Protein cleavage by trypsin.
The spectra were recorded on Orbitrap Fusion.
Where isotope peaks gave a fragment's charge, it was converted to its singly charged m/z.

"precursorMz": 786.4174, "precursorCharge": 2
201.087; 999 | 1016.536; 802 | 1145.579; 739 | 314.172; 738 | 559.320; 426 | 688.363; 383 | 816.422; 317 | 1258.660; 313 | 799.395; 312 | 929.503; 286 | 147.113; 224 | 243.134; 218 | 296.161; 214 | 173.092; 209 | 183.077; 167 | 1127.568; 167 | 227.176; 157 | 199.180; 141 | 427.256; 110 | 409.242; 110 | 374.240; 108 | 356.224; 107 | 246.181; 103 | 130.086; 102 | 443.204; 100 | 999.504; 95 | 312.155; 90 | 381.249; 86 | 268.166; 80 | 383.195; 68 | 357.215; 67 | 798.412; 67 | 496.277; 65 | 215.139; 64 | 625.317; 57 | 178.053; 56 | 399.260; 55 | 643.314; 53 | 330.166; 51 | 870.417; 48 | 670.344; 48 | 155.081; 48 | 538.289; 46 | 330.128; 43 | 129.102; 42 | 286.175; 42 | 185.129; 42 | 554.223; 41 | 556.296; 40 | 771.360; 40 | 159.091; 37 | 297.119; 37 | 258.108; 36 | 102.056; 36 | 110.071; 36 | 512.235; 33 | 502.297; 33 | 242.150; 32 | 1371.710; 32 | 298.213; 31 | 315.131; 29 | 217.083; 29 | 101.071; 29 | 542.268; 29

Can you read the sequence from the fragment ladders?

A precursor at m/z 786.4174 with charge 2+ means a neutral mass of 1570.820 Da.

With water plus a proton (19.018) as the starting point, the y ladder from the C-terminus reads:
y1 147.113: +128.095 = K
y2 246.181: +99.068 = V
y3 374.240: +128.059 = Q
y4 502.297: +128.057 = Q
y5 559.320: +57.023 = G
y6 688.363: +129.043 = E
y7 816.422: +128.059 = Q
y8 929.503: +113.081 = L/I
y9 1016.536: +87.033 = S
y10 1145.579: +129.043 = E
y11 1258.660: +113.081 = L/I
Going from the last y ion to the whole peptide (MH+): 313.17 = a stretch of undetermined residues

b fragments, read from the N-terminus, starting with one proton (1.007):
b2 201.087: +200.080 = possibly A + E (order not shown)
b3 314.172: +113.085 = L/I
b4 427.256: +113.084 = L/I
b5 556.296: +129.040 = E

Partial sequence: (200.080 Da)LLESLQEGQQVK. L stands for leucine or isoleucine, which have the same mass.

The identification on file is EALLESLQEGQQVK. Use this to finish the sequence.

200.080 = EA (calculated 200.080)
The whole peptide comes to 1570.820 Da, against 1570.820 measured.

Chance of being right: 0.99
Labelled peaks:
  147.113 y_1 +K
  246.181 y_2 +V
  374.240 y_3 +Q
  502.297 y_4 +Q
  559.320 y_5 +G
  688.363 y_6 +E
  816.422 y_7 +Q
  929.503 y_8 +L
  1016.536 y_9 +S
  1145.579 y_10 +E
  1258.660 y_11 +L
  201.087 b_2 +EA
  314.172 b_3 +L
  427.256 b_4 +L
  556.296 b_5 +E
  129.102 y_1-H2O
  130.086 y_1-NH3
  357.215 y_3-NH3
  670.344 y_6-H2O
  798.412 y_7-H2O
  799.395 y_7-NH3
  999.504 y_9-NH3
  1127.568 y_10-H2O
  183.077 b_2-H2O
  296.161 b_3-H2O
  409.242 b_4-H2O
  538.289 b_5-H2O
  625.317 b_6-H2O
  102.056 a_1
  173.092 a_2
  286.175 a_3
  399.260 a_4
  185.129 int AL
  199.180 int LL-CO
  215.139 int LE-CO
  217.083 int ES
  227.176 int LL
  242.150 int LQ
  243.134 int LE
  258.108 int QE
  297.119 int QEG-H2O
  298.213 int ALL
  312.155 int LES-H2O
  315.131 int QEG
  330.166 int LES
  101.071 imm Q